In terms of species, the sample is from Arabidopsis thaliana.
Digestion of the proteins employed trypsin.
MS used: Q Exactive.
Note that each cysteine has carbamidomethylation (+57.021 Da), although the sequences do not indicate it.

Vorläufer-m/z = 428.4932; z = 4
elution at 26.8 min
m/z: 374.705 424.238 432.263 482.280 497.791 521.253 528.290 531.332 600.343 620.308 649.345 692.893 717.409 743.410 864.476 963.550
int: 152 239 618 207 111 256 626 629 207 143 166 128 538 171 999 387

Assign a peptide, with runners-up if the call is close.
KPTANHVVFWVEKR
Probability: 99%
Other contenders: nothing close

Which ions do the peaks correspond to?
b7++ at 374.705, b8++ at 424.238, y3 at 432.263, y7++ at 482.280, internal PTANH at 521.253, y13+++ at 528.290, y4 at 531.332, y9++ at 600.343, b6 at 649.345, y11++ at 692.893, y5 at 717.409, y12++ at 743.410, y6 at 864.476, y7 at 963.550